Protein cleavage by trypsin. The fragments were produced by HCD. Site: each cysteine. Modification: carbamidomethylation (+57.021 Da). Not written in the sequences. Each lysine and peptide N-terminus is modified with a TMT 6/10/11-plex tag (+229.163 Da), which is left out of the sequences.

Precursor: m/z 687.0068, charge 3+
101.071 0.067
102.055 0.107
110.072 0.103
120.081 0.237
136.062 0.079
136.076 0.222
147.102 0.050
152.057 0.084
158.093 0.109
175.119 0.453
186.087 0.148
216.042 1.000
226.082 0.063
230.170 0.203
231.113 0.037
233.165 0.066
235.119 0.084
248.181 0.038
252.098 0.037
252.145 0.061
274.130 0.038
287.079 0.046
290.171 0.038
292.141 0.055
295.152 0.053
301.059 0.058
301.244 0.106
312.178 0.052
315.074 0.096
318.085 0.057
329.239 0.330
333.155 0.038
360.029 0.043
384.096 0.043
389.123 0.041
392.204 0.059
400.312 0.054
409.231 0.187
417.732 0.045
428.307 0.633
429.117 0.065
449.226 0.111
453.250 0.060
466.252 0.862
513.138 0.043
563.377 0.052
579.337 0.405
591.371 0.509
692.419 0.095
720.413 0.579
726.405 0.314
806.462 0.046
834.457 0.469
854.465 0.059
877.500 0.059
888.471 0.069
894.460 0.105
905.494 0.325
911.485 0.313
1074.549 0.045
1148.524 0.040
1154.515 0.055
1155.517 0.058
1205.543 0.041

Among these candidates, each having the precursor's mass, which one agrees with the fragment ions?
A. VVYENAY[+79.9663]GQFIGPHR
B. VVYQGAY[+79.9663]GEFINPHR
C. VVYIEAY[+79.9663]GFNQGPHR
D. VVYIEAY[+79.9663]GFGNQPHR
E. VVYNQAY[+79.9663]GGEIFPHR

The answer is A.

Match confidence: 99%
Fragment assignments: 101.071 = immonium Q, 102.055 = immonium E, 110.072 = immonium H, 120.081 = immonium F, 136.076 = immonium Y, 158.093 = y1-NH3, 175.119 = y1, 186.087 = internal-NA, 216.042 = immonium Y(ph), 230.170 = cleaved tag, 235.119 = internal-PH, 287.079 = internal-AY[+79.9663]-CO, 290.171 = y5++, 292.141 = internal-GPH, 295.152 = y2-NH3, 301.059 = internal-Y[+79.9663]G, 301.244 = a1, 312.178 = y2, 315.074 = internal-AY[+79.9663], 329.239 = b1, 333.155 = internal-GQF, 392.204 = y3-NH3, 400.312 = a2, 409.231 = y3, 428.307 = b2, 429.117 = internal-NAY[+79.9663], 449.226 = y4-NH3, 466.252 = y4, 563.377 = a3, 579.337 = y5, 591.371 = b3, 692.419 = a4, 720.413 = b4, 726.405 = y6, 806.462 = a5, 834.457 = b5, 854.465 = y7, 877.500 = a6, 888.471 = b6-NH3, 894.460 = y8-NH3, 905.494 = b6, 911.485 = y8, 1148.524 = b7, 1154.515 = y9, 1155.517 = y9 isotope, 1205.543 = b8